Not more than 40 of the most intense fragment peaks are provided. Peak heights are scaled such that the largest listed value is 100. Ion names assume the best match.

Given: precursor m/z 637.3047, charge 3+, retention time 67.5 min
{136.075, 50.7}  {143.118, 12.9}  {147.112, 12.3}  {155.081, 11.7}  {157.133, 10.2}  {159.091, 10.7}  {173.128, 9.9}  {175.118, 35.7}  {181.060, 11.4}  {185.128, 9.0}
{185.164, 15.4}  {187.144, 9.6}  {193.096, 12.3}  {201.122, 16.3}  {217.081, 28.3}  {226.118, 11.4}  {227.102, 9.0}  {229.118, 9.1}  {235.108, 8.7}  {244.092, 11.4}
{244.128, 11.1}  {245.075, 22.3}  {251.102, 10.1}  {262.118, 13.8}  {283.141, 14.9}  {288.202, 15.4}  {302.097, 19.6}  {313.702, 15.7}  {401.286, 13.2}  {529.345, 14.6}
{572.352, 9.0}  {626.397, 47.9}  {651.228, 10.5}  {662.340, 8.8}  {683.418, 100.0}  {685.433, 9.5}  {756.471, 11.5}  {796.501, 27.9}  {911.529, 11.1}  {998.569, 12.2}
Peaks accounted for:
- 136.075: Imm-Y
- 155.081: internal-GP
- 175.118: y1+
- 201.122: internal-DI-CO
- 217.081: a2+
- 226.118: internal-PQ
- 229.118: internal-DI
- 244.092: internal-GAD
- 245.075: b2+
- 262.118: internal-FN
- 283.141: internal-GPQ
- 288.202: y2+
- 302.097: b3+
- 313.702: y5++
- 401.286: y3+
- 529.345: y4+
- 626.397: y5+
- 651.228: b6+
- 683.418: y6+
- 796.501: y7+
- 911.529: y8+
- 998.569: y9+
First choice: N[Deamidated]EGADYFNSDIGPQILR
Estimated confidence: 95%
PTMs: deamidation on N1
Chemical formula: C83H124N22O30
Protein: Ribulose bisphosphate carboxylase large chain (rbcL, Q9TK52)
Residues: 435-451
Measured neutral mass: 1908.892 Da
Residues the ladder does not order: N1-E2, A4-Y6, F7-N8

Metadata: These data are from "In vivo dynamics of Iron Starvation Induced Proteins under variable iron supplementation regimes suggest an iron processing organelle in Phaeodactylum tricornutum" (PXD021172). Biological source: Phaeodactylum tricornutum. Sample details: material: cells. The protease here was trypsin. The mass spectrometer was Q Exactive Plus.